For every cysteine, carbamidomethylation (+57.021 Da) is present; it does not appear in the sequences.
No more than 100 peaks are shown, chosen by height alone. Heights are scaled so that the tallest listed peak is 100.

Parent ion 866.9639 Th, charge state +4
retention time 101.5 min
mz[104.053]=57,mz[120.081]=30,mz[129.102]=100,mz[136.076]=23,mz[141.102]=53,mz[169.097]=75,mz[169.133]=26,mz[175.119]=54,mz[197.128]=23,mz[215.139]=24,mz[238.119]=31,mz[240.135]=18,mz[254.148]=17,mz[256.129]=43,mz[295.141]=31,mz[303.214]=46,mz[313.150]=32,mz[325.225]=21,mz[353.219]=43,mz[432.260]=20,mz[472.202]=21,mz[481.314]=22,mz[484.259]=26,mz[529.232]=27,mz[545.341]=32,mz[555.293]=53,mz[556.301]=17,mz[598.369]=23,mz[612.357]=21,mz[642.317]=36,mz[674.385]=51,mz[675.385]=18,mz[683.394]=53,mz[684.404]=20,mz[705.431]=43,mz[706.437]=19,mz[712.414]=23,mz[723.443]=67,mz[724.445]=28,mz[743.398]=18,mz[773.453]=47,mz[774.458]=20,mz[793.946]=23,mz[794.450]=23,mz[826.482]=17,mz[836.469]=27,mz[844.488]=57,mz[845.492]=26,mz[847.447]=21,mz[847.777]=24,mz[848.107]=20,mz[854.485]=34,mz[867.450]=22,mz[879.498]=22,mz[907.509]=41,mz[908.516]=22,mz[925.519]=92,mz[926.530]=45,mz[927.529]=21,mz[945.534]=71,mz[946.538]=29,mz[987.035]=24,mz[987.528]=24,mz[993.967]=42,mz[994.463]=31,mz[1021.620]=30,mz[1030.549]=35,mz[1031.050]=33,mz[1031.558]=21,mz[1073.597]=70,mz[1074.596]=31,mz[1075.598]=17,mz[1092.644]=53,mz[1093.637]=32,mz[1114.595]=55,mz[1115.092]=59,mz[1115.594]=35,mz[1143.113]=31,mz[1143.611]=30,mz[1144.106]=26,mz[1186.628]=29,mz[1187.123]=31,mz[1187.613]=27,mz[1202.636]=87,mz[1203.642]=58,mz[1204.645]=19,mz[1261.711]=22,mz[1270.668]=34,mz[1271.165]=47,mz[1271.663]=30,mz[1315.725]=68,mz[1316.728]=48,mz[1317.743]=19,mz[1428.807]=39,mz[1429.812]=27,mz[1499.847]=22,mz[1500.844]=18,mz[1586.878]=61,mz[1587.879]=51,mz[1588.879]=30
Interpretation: ELKPVGVMAPASGPASTDAVSALLEQTAVELEKR
Match confidence: high
Chemical formula: C150H254N40O51S
Precursor mass error: +0.9 ppm
Cleavages seen: 22 of 33
Source protein: Protein KIBRA (WWC1, Q8IX03)
Observed mass: 3463.826 Da
Fragment matches:
104.05: imm. M
141.10: int(AP-CO)
169.10: int(AP)
169.13: int(PV-CO)
175.12: y1
197.13: int(PV)
215.14: a2
238.12: int(PAS-H2O)
240.14: int(APA)
254.15: int(PVG)
256.13: int(PAS)
303.21: y2
313.15: int(PASG)
325.23: int(KPV)
353.22: b3-H2O
432.26: y3
472.20: int(PASTD)
484.26: int(PVGVM)
545.34: y4
555.29: int(PVGVMA)
556.30: int(PVGVMA) M+1
674.39: y5
675.39: y5 M+1
705.43: b7-H2O
706.44: b7-H2O M+1
723.44: b7
724.45: b7 M+1
743.40: y21^3+
773.45: y6
774.46: y6 M+1
793.95: y14^2+
794.45: y14^2+ M+1
826.48: y7-H2O
836.47: b8-H2O
844.49: y7
845.49: y7 M+1
847.45: y25^3+
847.78: y25^3+ M+1
848.11: y25^3+ M+2
854.49: b8
907.51: b9-H2O
908.52: b9-H2O M+1
925.52: b9
926.53: b9 M+1
927.53: b9 M+2
945.53: y8
946.54: y8 M+1
987.04: y18^2+
987.53: y18^2+ M+1
1030.55: y19^2+
1031.05: y19^2+ M+1
1031.56: y19^2+ M+2
1073.60: y9
1074.60: y9 M+1
1075.60: y9 M+2
1114.60: y21^2+
1115.09: y21^2+ M+1
1115.59: y21^2+ M+2
1143.11: y22^2+
1143.61: y22^2+ M+1
1144.11: y22^2+ M+2
1186.63: y23^2+
1187.12: y23^2+ M+1
1202.64: y10
1203.64: y10 M+1
1204.65: y10 M+2
1270.67: y25^2+
1271.17: y25^2+ M+1
1271.66: y25^2+ M+2
1315.73: y11
1316.73: y11 M+1
1317.74: y11 M+2
1428.81: y12
1429.81: y12 M+1
1499.85: y13
1500.84: y13 M+1
1586.88: y14
1587.88: y14 M+1
1588.88: y14 M+2

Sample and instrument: This sample is of Homo sapiens origin. The sample: material: kidney tissue; method: LC-MS/MS, Q Exactive HF. The peptides result from digestion with trypsin. Fragmentation was carried out by HCD.